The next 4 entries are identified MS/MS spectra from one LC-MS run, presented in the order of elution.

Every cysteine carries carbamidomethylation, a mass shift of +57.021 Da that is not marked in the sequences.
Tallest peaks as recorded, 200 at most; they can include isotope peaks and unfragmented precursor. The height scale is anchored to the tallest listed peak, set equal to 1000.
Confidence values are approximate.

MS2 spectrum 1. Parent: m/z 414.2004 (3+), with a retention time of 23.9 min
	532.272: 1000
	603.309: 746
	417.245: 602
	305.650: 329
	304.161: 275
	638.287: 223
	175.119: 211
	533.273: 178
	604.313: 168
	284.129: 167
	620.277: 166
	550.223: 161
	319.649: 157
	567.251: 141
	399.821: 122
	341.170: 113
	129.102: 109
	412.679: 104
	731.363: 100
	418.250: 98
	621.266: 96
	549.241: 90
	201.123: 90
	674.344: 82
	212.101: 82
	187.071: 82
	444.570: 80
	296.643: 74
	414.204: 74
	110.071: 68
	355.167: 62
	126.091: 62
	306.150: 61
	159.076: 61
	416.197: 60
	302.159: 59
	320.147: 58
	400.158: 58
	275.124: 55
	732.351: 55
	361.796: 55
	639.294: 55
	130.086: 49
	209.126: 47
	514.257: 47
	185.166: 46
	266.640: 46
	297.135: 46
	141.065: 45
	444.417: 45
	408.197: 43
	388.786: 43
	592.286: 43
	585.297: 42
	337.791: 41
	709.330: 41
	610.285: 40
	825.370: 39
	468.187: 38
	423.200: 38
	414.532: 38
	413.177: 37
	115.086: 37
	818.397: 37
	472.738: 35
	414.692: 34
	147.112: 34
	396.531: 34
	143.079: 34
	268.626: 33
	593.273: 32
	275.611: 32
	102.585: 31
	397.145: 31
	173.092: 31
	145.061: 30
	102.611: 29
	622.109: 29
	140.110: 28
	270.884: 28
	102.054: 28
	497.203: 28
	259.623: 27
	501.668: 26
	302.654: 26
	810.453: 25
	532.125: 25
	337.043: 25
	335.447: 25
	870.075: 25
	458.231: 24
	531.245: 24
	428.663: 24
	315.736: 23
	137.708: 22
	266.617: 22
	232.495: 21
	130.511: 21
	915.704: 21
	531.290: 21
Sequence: [Acetyl]-KHDSGAADLER
How sure: firm
Mass error: -4.0 ppm | Bonds covered: 8 of 10 | Protein's organism: Homo sapiens
Interpreted peaks:
m/z 175.119: y1+
m/z 304.161: y2+
m/z 417.245: y3+
m/z 209.126: y3++
m/z 532.272: y4+
m/z 266.640: y4++
m/z 603.309: y5+
m/z 302.159: y5++
m/z 674.344: y6+
m/z 731.363: y7+
m/z 818.397: y8+
m/z 423.200: b3+
m/z 212.101: b3++
m/z 567.251: b5+
m/z 284.129: b5++
m/z 638.287: b6+
m/z 319.649: b6++
m/z 709.330: b7+
m/z 355.167: b7++
m/z 514.257: y4-H2O+
m/z 585.297: y5-H2O+
m/z 549.241: b5-H2O+
m/z 550.223: b5-NH3+
m/z 275.124: b5-H2O++
m/z 620.277: b6-H2O+
m/z 621.266: b6-NH3+
m/z 408.197: prec-H2O+++
m/z 414.204: prec+++
m/z 145.061: internal-SG
m/z 159.076: internal-AD-CO
m/z 187.071: internal-AD
m/z 397.145: internal-HDSG
m/z 102.054: imm. E
m/z 110.071: imm. H
m/z 320.147: b6++ M+1
m/z 418.250: y3+ M+1
m/z 533.273: y4+ M+1
m/z 604.313: y5+ M+1
m/z 639.294: b6+ M+1

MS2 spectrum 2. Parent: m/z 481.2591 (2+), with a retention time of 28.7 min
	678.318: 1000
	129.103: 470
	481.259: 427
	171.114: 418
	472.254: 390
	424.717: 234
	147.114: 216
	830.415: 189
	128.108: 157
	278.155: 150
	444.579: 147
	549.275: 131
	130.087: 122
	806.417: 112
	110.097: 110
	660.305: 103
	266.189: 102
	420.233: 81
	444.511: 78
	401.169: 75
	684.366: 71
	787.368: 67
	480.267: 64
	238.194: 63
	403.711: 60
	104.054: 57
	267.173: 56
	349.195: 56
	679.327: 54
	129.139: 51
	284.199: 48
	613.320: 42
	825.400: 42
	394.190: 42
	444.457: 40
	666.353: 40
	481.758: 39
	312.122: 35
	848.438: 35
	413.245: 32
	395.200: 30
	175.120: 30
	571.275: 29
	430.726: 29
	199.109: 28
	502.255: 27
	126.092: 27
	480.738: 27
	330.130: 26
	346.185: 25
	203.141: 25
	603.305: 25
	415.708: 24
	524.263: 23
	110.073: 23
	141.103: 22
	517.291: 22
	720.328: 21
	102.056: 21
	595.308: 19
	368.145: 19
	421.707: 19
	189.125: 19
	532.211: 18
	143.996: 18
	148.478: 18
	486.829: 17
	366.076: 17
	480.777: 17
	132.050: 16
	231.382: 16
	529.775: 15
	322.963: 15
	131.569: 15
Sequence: [Acetyl]-LKEEAAMK
How sure: firm
Mass error: +9.0 ppm | Bonds covered: 7 of 7 | Protein's organism: Homo sapiens
Interpreted peaks:
m/z 147.114: y1+
m/z 278.155: y2+
m/z 349.195: y3+
m/z 420.233: y4+
m/z 549.275: y5+
m/z 678.318: y6+
m/z 806.417: y7+
m/z 403.711: y7++
m/z 284.199: b2+
m/z 413.245: b3+
m/z 613.320: b5+
m/z 684.366: b6+
m/z 129.103: y1-H2O+
m/z 130.087: y1-NH3+
m/z 660.305: y6-H2O+
m/z 395.200: y7-NH3++
m/z 266.189: b2-H2O+
m/z 267.173: b2-NH3+
m/z 595.308: b5-H2O+
m/z 666.353: b6-H2O+
m/z 128.108: a1+
m/z 472.254: prec-H2O++
m/z 481.259: prec++
m/z 312.122: internal-EEA-H2O
m/z 330.130: internal-EEA
m/z 401.169: internal-EEAA
m/z 102.056: imm. E
m/z 104.054: imm. M
m/z 481.758: prec++ M+1
m/z 679.327: y6+ M+1

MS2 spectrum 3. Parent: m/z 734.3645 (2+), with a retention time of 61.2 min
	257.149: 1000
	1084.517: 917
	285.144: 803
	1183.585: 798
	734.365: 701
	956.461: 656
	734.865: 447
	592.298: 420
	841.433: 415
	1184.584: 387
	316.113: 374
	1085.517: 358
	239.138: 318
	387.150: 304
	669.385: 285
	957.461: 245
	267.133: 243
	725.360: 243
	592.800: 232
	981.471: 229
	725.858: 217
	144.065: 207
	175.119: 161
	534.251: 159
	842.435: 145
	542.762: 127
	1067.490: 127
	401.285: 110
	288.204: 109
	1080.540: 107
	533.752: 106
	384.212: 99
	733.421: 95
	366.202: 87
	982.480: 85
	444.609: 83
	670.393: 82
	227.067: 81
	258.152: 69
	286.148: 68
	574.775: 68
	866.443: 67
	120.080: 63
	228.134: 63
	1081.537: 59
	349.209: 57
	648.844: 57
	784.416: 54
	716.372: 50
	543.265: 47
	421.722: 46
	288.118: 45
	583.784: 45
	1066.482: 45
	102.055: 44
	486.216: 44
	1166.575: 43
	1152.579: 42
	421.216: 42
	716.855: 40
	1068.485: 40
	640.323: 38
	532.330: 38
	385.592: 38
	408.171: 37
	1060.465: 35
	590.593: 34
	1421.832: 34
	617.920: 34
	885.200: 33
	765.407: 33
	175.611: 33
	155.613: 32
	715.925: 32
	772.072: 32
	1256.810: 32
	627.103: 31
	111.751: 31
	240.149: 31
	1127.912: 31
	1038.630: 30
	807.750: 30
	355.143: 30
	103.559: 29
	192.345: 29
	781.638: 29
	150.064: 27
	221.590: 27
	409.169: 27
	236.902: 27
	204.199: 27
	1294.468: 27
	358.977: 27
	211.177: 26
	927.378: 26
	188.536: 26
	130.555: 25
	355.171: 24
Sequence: [Acetyl]-EIVQDGDHMIIR
How sure: firm
Mass error: -2.9 ppm | Bonds covered: 11 of 11 | Protein's organism: Homo sapiens
Interpreted peaks:
m/z 175.119: y1+
m/z 288.204: y2+
m/z 401.285: y3+
m/z 532.330: y4+
m/z 669.385: y5+
m/z 784.416: y6+
m/z 841.433: y7+
m/z 421.216: y7++
m/z 956.461: y8+
m/z 1084.517: y9+
m/z 542.762: y9++
m/z 1183.585: y10+
m/z 592.298: y10++
m/z 648.844: y11++
m/z 285.144: b2+
m/z 384.212: b3+
m/z 1067.490: y9-NH3+
m/z 533.752: y9-H2O++
m/z 534.251: y9-NH3++
m/z 1166.575: y10-NH3+
m/z 583.784: y10-NH3++
m/z 640.323: y11-NH3++
m/z 267.133: b2-H2O+
m/z 366.202: b3-H2O+
m/z 144.065: a1+
m/z 257.149: a2+
m/z 725.360: prec-H2O++
m/z 734.365: prec++
m/z 228.134: internal-VQ
m/z 102.055: imm. E
m/z 258.152: a2+ M+1
m/z 286.148: b2+ M+1
m/z 543.265: y9++ M+1
m/z 592.800: y10++ M+1
m/z 670.393: y5+ M+1
m/z 725.858: prec-H2O++ M+1
m/z 734.865: prec++ M+1
m/z 842.435: y7+ M+1
m/z 957.461: y8+ M+1
m/z 1068.485: y9-NH3+ M+1
m/z 1085.517: y9+ M+1
m/z 1184.584: y10+ M+1

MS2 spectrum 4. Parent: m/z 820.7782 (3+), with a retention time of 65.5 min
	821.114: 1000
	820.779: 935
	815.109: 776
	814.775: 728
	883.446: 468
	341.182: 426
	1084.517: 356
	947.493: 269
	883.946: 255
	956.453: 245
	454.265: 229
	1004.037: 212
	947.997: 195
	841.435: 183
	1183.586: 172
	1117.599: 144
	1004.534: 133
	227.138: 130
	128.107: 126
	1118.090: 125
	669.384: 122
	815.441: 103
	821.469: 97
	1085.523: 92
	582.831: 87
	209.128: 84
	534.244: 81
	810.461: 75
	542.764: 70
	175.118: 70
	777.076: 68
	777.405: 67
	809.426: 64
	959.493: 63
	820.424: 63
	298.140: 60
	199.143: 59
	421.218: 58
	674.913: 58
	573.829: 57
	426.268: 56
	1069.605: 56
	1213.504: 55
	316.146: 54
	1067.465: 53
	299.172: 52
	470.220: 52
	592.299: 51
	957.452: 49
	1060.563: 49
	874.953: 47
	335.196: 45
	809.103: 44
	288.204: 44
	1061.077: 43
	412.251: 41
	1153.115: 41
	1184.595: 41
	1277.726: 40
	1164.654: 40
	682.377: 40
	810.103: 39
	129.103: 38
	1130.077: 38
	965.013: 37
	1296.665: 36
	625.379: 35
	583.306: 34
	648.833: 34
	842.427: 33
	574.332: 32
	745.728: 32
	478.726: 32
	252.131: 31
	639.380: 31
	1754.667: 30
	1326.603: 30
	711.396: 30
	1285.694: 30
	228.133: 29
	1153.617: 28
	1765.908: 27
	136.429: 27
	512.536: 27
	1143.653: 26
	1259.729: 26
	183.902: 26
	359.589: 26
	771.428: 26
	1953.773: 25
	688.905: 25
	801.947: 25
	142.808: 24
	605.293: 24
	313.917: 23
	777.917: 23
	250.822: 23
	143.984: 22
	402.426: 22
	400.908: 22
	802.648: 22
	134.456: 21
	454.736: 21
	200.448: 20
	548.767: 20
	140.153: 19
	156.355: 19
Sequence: [Acetyl]-IANLLKPDKEIVQDGDHMIIR
How sure: firm
Mass error: -3.2 ppm | Bonds covered: 15 of 20 | Protein's organism: Homo sapiens
Interpreted peaks:
m/z 175.118: y1+
m/z 288.204: y2+
m/z 669.384: y5+
m/z 335.196: y5++
m/z 841.435: y7+
m/z 421.218: y7++
m/z 956.453: y8+
m/z 478.726: y8++
m/z 1084.517: y9+
m/z 542.764: y9++
m/z 1183.586: y10+
m/z 592.299: y10++
m/z 1296.665: y11+
m/z 648.833: y11++
m/z 1765.908: y15+
m/z 883.446: y15++
m/z 947.493: y16++
m/z 1004.037: y17++
m/z 1060.563: y18++
m/z 1117.599: y19++
m/z 1153.115: y20++
m/z 227.138: b2+
m/z 341.182: b3+
m/z 454.265: b4+
m/z 1164.654: b10+
m/z 582.831: b10++
m/z 1277.726: b11+
m/z 639.380: b11++
m/z 688.905: b12++
m/z 810.461: b14++
m/z 965.013: b17++
m/z 470.220: y8-NH3++
m/z 534.244: y9-NH3++
m/z 209.128: b2-H2O+
m/z 573.829: b10-H2O++
m/z 1259.729: b11-H2O+
m/z 801.947: b14-NH3++
m/z 128.107: a1+
m/z 199.143: a2+
m/z 426.268: a4+
m/z 814.775: prec-H2O+++
m/z 820.779: prec+++
m/z 228.133: internal-NL
m/z 299.172: internal-ANL
m/z 412.251: internal-ANLL
m/z 583.306: internal-PDKEI
m/z 682.377: internal-PDKEIV
m/z 574.332: b10-H2O++ M+1
m/z 815.109: prec-H2O+++ M+1
m/z 815.441: prec-H2O+++ M+2
m/z 821.114: prec+++ M+1
m/z 883.946: y15++ M+1
m/z 947.997: y16++ M+1
m/z 957.452: y8+ M+1
m/z 1004.534: y17++ M+1
m/z 1085.523: y9+ M+1
m/z 1153.617: y20++ M+1
m/z 1184.595: y10+ M+1

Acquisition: In terms of species, the sample is from Homo sapiens. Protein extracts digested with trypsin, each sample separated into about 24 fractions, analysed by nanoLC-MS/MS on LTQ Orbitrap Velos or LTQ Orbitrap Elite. The peptides come from proteins digested with trypsin. The spectra were recorded with HCD fragmentation.